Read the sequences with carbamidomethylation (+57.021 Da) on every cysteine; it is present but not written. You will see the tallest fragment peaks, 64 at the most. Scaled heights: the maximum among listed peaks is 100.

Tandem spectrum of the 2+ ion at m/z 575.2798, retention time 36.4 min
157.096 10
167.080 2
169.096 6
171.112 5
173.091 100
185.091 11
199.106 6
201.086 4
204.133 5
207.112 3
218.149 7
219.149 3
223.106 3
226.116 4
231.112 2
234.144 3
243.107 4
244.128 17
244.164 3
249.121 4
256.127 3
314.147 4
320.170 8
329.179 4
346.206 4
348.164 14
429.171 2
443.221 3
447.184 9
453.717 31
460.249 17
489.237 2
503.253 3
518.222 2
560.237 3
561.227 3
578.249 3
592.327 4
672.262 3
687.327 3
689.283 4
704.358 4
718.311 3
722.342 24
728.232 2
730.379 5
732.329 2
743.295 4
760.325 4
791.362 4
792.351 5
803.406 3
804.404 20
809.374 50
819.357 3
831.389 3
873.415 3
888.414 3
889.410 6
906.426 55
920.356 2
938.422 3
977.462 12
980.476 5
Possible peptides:
1. TAAPSFDNQAK	99%
PTMs: none; Formula: C49H76N14O18; Theoretical neutral mass: 1148.5462 Da; Mass error: -1.0 ppm; Intensity explained: 71%; Bonds covered: 7 of 10; Observed mass: 1148.545 Da; Order not fixed by the main ion series: T1-A2, F6-D7, A10-K11
Assignments: 157.10 = internal-PS-CO, 167.08 = internal-PS-H2O, 169.10 = internal-AP, 173.09 = b2, 185.09 = internal-PS, 218.15 = y2, 226.12 = b3-H2O, 243.11 = internal-NQ, 244.13 = b3, 256.13 = internal-APS, 329.18 = y3-NH3, 346.21 = y3, 429.17 = internal-DNQA, 443.22 = y4-NH3, 447.18 = internal-PSFD, 453.72 = y8++, 460.25 = y4, 489.24 = y9++, 561.23 = internal-PSFDN, 689.28 = internal-PSFDNQ, 722.34 = y6, 791.36 = y7-H2O, 792.35 = y7-NH3, 809.37 = y7, 888.41 = y8-H2O, 906.43 = y8, 977.46 = y9

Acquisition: The proteins underwent trypsin digestion. Recorded on Q Exactive.